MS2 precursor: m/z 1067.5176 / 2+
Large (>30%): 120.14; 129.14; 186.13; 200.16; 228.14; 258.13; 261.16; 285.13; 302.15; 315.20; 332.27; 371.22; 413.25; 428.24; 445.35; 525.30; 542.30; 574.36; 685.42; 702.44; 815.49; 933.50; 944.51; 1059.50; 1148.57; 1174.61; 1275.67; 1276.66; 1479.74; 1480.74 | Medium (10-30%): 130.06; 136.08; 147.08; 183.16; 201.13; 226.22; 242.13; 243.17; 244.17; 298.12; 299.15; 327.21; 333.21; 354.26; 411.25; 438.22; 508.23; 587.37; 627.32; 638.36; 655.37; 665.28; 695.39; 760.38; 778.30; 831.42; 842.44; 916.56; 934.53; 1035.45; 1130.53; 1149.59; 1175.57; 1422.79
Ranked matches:
1. NLGQELGFTDDELQEIANK, almost certain
Mods: none | Share of listed intensity explained: 63% | Cleavages seen: 17 of 18 | Order taken from the database: N1-L2
Peaks accounted for:
- y1 +K, 147.08
- y2 +N, 261.16
- y3 +A, 332.27
- y4 +I, 445.35
- y5 +E, 574.36
- y6 +Q, 702.44
- y7 +L, 815.49
- y8 +E, 944.51
- y9 +D, 1059.50
- y10 +D, 1174.61
- y11 +T, 1275.67
- y12 +F, 1422.79
- y13 +G, 1479.74
- b2 +NL, 228.14
- b3 +G, 285.13
- b4 +Q, 413.25
- b5 +E, 542.30
- b6 +L, 655.37
- y1-H2O, 129.14
- y2-NH3, 244.17
- y6-NH3, 685.42
- y16-H2O++, 916.56
- b5-NH3, 525.30
- b6-NH3, 638.36
- b7-NH3, 695.39
- b8-NH3, 842.44
- a2, 200.16
- a6, 627.32
- a8, 831.42
- imm. F, 120.14
- y10 isotope, 1175.57
- y11 isotope, 1276.66
- y13 isotope, 1480.74

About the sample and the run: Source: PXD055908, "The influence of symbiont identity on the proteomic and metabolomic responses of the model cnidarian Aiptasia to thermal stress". Sample organism: Exaiptasia diaphana. Sample conditions: material: host tissue fraction (symbionts removed). Protein digestion was performed with trypsin. Note that the data were acquired on Orbitrap Fusion Lumos with HCD fragmentation. Fragments were measured at unit resolution, so match them within 0.5 m/z.